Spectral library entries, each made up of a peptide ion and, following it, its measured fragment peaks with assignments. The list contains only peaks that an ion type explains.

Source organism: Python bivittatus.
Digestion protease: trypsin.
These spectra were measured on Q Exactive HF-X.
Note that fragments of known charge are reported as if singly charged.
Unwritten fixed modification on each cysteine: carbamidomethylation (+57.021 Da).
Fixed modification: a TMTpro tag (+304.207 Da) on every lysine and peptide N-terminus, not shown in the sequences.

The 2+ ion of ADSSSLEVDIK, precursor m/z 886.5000
305.215 | 7 (cleaved tag)
348.257 | 2 (a1)
376.252 | 7 (b1)
451.320 | 22 (y1)
491.279 | 12 (b2)
564.405 | 23 (y2)
578.312 | 3 (b3)
665.343 | 4 (b4)
679.432 | 12 (y3)
734.361 | 2 (b5-H2O)
752.375 | 6 (b5)
778.500 | 7 (y4)
837.465 | 2 (a6)
847.448 | 2 (b6-H2O)
865.459 | 6 (b6)
907.543 | 5 (y5)
966.507 | 2 (a7)
994.502 | 17 (b7)
1020.628 | 2 (y6)
1093.571 | 10 (b8)
1107.658 | 4 (y7)
1190.588 | 1 (b9-H2O)
1194.691 | 2 (y8)
1208.598 | 30 (b9)
1281.724 | 7 (y9)
1293.686 | 1 (a10)
1321.683 | 8 (b10)
1396.748 | 3 (y10)
1771.994 | 100 (parent)
How sure: 99%

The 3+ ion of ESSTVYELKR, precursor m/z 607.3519
112.087 | 10 (R-NH3 immonium)
136.076 | 53 (Y immonium)
158.092 | 12 (y1-NH3)
175.119 | 100 (y1)
305.214 | 38 (cleaved tag)
434.257 | 37 (b1)
521.289 | 13 (b2)
590.311 | 9 (b3-H2O)
590.395 | 14 (y2-NH3)
691.358 | 22 (b4-H2O)
703.478 | 13 (y3-NH3)
709.369 | 50 (b4)
720.505 | 37 (y3)
780.443 | 9 (a5)
790.428 | 17 (b5-H2O)
808.438 | 55 (b5)
849.549 | 14 (y4)
971.503 | 16 (b6)
995.584 | 15 (y5-NH3)
1012.612 | 32 (y5)
1100.544 | 27 (b7)
1111.679 | 15 (y6)
1212.729 | 10 (y7)
1299.760 | 20 (y8)
1386.792 | 68 (y9)
How sure: 99%

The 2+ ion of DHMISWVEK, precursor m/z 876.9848
305.214 | 2 (cleaved tag)
420.241 | 7 (b1)
451.320 | 4 (y1)
557.300 | 3 (b2)
580.363 | 4 (y2)
660.346 | 1 (a3)
679.431 | 3 (y3)
688.341 | 5 (b3)
801.425 | 6 (b4)
865.510 | 3 (y4)
870.446 | 1 (b5-H2O)
888.456 | 2 (b5)
952.542 | 7 (y5)
1056.524 | 2 (b6-H2O)
1065.626 | 4 (y6)
1074.536 | 2 (b6)
1173.607 | 3 (b7)
1196.665 | 2 (y7)
1302.646 | 3 (b8)
1333.726 | 6 (y8)
1752.959 | 100 (parent)
How sure: 99%

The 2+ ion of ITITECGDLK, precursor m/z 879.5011
305.214 | 15 (cleaved tag)
390.303 | 16 (a1)
418.298 | 36 (b1)
451.320 | 22 (y1)
501.335 | 3 (b2-H2O)
519.346 | 21 (b2)
564.404 | 30 (y2)
604.435 | 4 (a3)
614.419 | 6 (b3-H2O)
632.430 | 16 (b3)
679.431 | 4 (y3)
715.468 | 2 (b4-H2O)
733.478 | 10 (b4)
736.452 | 9 (y4)
834.525 | 2 (a5)
844.509 | 4 (b5-H2O)
862.520 | 10 (b5)
896.483 | 14 (y5)
994.556 | 3 (a6)
1007.510 | 2 (y6-H2O)
1022.550 | 6 (b6)
1025.526 | 8 (y6)
1079.576 | 3 (b7)
1108.553 | 1 (y7-H2O)
1126.572 | 20 (y7)
1176.589 | 1 (b8-H2O)
1194.599 | 26 (b8)
1239.657 | 7 (y8)
1279.685 | 2 (a9)
1307.684 | 8 (b9)
1322.695 | 2 (y9-H2O)
1340.705 | 22 (y9)
1757.995 | 100 (parent)
How sure: 99%

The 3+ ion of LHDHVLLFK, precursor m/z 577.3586
110.072 | 56 (H immonium)
120.081 | 3 (F immonium)
185.165 | 2 (VL-CO internal)
209.140 | 5 (HV-CO internal)
213.160 | 2 (VL internal)
225.098 | 7 (HD-CO internal)
237.134 | 4 (HV internal)
253.093 | 5 (HD internal)
305.214 | 7 (cleaved tag)
352.162 | 2 (DHV internal)
390.152 | 2 (HDH internal)
390.303 | 3 (a1)
418.298 | 11 (b1)
451.320 | 25 (y1)
501.296 | 1 (b6-H2O^2)
527.363 | 3 (a2)
555.358 | 13 (b2)
598.388 | 38 (y2)
670.384 | 58 (b3)
711.472 | 24 (y3)
779.448 | 78 (a4)
789.432 | 14 (b4-H2O)
807.443 | 100 (b4)
824.556 | 28 (y4)
878.516 | 31 (a5)
888.501 | 3 (b5-H2O)
906.511 | 29 (b5)
923.624 | 5 (y5)
991.600 | 3 (a6)
1019.595 | 15 (b6)
1132.677 | 2 (b7)
How sure: 99%

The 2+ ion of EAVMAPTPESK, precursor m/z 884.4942
199.107 | 1 (PT internal)
227.102 | 2 (PE internal)
305.214 | 11 (cleaved tag)
314.134 | 1 (PES internal)
406.262 | 4 (a1)
434.257 | 34 (b1)
451.320 | 17 (y1)
477.299 | 4 (a2)
505.294 | 39 (b2)
538.352 | 23 (y2)
576.367 | 11 (a3)
604.362 | 53 (b3)
667.395 | 2 (y3)
707.408 | 4 (a4)
735.403 | 60 (b4)
746.436 | 2 (y4-H2O)
764.447 | 80 (y4)
778.445 | 5 (a5)
806.439 | 70 (b5)
865.495 | 7 (y5)
903.493 | 2 (b6)
944.536 | 6 (y6-H2O)
962.547 | 72 (y6)
976.541 | 2 (a7)
986.529 | 2 (b7-H2O)
1004.541 | 15 (b7)
1015.574 | 2 (y7-H2O)
1033.584 | 26 (y7)
1164.625 | 16 (y8)
1230.635 | 3 (b9)
1263.693 | 5 (y9)
1317.669 | 2 (b10)
1334.731 | 6 (y10)
1767.981 | 100 (parent)
How sure: 99%